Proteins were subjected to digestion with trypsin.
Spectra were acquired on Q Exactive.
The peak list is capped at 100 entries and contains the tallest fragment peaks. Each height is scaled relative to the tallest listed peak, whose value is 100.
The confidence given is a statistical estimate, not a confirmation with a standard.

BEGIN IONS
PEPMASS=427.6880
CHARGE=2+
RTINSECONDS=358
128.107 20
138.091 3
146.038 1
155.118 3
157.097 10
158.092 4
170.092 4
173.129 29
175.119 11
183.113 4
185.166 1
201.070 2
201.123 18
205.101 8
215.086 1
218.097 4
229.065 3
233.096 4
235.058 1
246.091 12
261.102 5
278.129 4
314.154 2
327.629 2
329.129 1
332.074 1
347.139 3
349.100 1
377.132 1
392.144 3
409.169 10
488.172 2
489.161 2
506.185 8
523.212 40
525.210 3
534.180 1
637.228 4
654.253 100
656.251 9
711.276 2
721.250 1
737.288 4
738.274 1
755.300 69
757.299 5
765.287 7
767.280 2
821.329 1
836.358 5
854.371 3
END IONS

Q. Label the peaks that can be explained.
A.
175.119: y1
278.129: y2
409.169: y3
523.212: y4
654.253: y5
327.629: y5(2+)
755.300: y6
201.123: b2
158.092: y1-NH3
261.102: y2-NH3
392.144: y3-NH3
506.185: y4-NH3
637.228: y5-NH3
737.288: y6-H2O
738.274: y6-NH3
183.113: b2-H2O
314.154: b3-H2O
173.129: a2
854.371: p
205.101: int TM-CO
215.086: int TM-H2O
218.097: int MN-CO
233.096: int TM
235.058: int MC
246.091: int MN
329.129: int TMN-H2O
347.139: int TMN
349.100: int NMC
377.132: int MNM

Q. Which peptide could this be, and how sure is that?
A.
  VTMNMCR (confidence 0.99)

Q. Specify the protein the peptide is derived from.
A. Alpha-2-macroglobulin (A2M, Q7SIH1, Bos taurus), residues 264 to 270.

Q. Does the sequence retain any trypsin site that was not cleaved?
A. No.

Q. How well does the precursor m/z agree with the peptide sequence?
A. The calculated value is m/z 427.6877, and the resulting error is +0.7 ppm.